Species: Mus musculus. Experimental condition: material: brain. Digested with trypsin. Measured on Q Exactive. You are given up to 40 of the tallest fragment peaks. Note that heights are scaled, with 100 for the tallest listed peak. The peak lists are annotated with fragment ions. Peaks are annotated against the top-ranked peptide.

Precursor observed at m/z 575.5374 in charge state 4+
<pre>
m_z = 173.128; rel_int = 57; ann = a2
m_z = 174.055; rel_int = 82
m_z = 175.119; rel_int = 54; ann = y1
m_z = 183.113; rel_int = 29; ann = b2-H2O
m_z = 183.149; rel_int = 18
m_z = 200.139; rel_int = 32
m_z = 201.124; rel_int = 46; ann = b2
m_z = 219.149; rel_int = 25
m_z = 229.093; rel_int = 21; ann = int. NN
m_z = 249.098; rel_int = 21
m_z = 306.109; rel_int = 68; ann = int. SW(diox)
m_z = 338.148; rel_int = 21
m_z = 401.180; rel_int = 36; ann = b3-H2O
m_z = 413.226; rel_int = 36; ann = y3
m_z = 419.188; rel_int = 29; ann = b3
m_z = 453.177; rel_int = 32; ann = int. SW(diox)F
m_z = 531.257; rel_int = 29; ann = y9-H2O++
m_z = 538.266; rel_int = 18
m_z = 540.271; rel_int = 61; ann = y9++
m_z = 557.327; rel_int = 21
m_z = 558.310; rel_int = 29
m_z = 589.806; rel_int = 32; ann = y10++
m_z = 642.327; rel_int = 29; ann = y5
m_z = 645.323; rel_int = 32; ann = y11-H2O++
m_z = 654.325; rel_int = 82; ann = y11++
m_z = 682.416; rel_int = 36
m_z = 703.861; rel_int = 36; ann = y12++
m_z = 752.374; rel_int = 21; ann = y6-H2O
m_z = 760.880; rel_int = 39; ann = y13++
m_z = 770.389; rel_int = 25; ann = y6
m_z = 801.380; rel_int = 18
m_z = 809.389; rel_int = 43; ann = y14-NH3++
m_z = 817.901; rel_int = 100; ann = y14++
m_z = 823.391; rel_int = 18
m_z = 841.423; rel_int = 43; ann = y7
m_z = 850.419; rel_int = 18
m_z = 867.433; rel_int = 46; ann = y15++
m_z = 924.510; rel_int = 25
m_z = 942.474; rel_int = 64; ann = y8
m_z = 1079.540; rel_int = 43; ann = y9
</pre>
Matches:
#1 ISW(diox)FVNNVEVHTAQTQTHR (good)
Mods: dioxidation on W3
Calculated monoisotopic mass: 2298.1141 Da
Precursor error: +2.8 ppm
Bonds covered: 15 of 18
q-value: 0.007
Observed mass: 2298.120 Da
Residues whose order the peaks leave open: I1-S2, T15-Q16, T17-H18